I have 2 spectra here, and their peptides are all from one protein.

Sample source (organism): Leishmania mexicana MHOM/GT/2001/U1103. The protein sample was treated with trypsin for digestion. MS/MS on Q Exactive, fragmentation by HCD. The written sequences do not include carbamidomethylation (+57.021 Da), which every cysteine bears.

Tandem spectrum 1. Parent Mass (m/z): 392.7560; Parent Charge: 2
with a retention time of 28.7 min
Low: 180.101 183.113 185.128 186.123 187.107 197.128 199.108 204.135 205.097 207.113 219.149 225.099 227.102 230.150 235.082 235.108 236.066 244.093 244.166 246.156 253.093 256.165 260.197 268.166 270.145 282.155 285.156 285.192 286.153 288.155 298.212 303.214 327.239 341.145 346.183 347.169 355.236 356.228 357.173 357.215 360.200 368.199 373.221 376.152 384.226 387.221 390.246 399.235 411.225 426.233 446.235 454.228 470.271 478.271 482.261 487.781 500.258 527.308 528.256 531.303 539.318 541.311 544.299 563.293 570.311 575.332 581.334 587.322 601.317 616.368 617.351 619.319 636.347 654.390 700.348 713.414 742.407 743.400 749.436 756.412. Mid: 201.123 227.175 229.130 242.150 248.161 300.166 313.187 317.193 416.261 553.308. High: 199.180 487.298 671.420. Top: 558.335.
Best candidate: ILAAVAAR
Reliability: secure, 99%
Lower-ranked matches: none
Annotation:
internal-LA 185.128
a2 199.180
b2 227.175
y2-NH3 229.130
internal-AAV 242.150
y2 246.156
internal-LAA 256.165
b3 298.212
y3-NH3 300.166
internal-AAVA 313.187
y3 317.193
internal-LAAV 355.236
y4-NH3 399.235
y4 416.261
y5-NH3 470.271
y5 487.298
y6-NH3 541.311
y6 558.335
y7-NH3 654.390
y7 671.420

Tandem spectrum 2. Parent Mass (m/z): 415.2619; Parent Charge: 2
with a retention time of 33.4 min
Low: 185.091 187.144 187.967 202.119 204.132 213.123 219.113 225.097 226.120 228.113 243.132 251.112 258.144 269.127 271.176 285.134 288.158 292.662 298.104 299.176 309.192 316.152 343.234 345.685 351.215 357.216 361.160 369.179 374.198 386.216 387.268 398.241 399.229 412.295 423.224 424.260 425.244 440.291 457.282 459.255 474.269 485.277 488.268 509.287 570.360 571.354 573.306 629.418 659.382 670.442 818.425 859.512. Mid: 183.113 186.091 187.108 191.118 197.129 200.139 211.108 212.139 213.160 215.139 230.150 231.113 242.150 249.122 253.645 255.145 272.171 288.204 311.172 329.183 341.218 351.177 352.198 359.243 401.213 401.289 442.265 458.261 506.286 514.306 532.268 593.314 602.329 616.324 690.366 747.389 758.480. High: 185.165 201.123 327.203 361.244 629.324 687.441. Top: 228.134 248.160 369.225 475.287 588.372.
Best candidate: AAVINLTK
Reliability: secure, 99%
Lower-ranked matches: none
Annotation:
y2-H2O 230.150
b3 242.150
y2 248.160
internal-NLT-H2O 311.172
internal-VIN 327.203
internal-NLT 329.183
internal-INL 341.218
y3-H2O 343.234
y3 361.244
internal-AVIN 398.241
internal-INLT 442.265
y4-H2O 457.282
y4-NH3 458.261
y4 475.287
y5-H2O 570.360
y5 588.372
y6 687.441
y7 758.480
Probable second peptide in the scan: EFFAGPSHPPR/3 at m/z 414.54, with y2 272.171, y3 369.225, y4 506.286, y5 593.314, y6 690.366, y7 747.389, y8 818.425

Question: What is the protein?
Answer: Glycosomal membrane protein (LMXM_28_2260, E9B047).

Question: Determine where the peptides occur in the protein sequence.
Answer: ILAAVAAR (30-37), AAVINLTK (169-176).

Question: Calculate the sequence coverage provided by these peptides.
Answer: Together they cover 16 out of 222 residues (7%).